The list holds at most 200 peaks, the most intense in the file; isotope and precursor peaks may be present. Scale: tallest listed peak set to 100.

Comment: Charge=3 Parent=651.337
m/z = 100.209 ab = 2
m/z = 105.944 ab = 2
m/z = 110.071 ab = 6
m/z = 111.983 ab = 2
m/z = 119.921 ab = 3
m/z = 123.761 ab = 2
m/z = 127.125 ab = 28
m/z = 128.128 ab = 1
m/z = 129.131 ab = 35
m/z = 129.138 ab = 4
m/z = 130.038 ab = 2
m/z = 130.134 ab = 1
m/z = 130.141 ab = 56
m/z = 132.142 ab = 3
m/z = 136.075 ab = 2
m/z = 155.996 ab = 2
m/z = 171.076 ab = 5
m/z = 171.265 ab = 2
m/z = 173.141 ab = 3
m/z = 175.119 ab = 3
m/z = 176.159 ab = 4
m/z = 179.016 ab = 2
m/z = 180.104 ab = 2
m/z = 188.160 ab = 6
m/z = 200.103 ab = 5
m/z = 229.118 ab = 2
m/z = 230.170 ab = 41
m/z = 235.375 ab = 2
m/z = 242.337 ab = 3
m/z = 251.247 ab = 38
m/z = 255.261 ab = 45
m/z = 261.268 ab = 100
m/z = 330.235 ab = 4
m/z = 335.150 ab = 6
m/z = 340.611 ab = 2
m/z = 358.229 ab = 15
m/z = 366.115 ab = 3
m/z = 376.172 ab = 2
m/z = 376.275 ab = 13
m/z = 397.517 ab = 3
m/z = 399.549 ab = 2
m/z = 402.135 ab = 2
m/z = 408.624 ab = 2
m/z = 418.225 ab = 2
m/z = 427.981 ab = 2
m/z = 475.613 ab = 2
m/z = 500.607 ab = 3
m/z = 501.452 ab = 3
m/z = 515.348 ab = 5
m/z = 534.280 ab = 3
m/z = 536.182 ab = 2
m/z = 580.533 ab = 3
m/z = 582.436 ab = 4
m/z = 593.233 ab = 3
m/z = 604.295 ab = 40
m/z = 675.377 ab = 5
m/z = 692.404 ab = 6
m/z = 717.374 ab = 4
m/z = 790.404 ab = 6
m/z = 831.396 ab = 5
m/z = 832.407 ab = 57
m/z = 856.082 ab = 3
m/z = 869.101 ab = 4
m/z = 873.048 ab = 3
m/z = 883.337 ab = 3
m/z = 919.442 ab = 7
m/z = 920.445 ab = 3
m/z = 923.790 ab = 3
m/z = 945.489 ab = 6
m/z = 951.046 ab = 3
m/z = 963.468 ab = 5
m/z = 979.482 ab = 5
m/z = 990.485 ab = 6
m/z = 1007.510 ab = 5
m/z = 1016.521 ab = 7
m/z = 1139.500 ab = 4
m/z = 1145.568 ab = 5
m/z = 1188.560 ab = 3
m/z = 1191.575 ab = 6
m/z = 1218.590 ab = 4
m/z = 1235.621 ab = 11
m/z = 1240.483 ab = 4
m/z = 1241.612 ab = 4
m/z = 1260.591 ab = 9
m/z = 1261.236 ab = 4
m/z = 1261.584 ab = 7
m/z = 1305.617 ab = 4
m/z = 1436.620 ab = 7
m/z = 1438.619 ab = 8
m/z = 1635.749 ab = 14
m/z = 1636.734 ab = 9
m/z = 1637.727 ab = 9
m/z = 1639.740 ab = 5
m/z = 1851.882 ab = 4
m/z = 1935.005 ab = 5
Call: [TMT6plex]-QMDIDLAEDC[Carbamidomethyl]RK[TMT6plex], 99%
Calculated monoisotopic mass: 1950.9909 Da
Bond coverage: 9 of 11
Precursor neutral mass: 1950.989 Da
Peak identities:
m/z 376.28: y1
m/z 692.40: y3
m/z 1007.51: y6
m/z 1235.62: y8
m/z 358.23: b1
m/z 604.30: b3
m/z 717.37: b4
m/z 832.41: b5
m/z 945.49: b6
m/z 1016.52: b7
m/z 1145.57: b8
m/z 1260.59: b9
m/z 515.35: y2-NH3
m/z 675.38: y3-NH3
m/z 790.40: y4-NH3
m/z 919.44: y5-NH3
m/z 990.49: y6-NH3
m/z 1218.59: y8-NH3
m/z 330.24: a1
m/z 230.17: whole tag
m/z 127.13: tag reporter
m/z 128.13: tag reporter
m/z 129.13: tag reporter
m/z 129.14: tag reporter
m/z 130.13: tag reporter
m/z 130.14: tag reporter
m/z 920.45: y5-NH3 M+1
m/z 1261.58: b9 M+1

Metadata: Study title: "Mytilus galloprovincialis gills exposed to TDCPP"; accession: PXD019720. Sample source (organism): Mytilus galloprovincialis. Experimental condition: run type: fraction series; material: gills; mixed conditions: control, solvent control (acetone) and TDCPP 10 µg/L at 7 and 28 days; extract: high pH reversed-phase peptide fraction; fraction: fraction 3. The enzyme used for digestion was trypsin. These spectra were measured on LTQ Orbitrap Elite.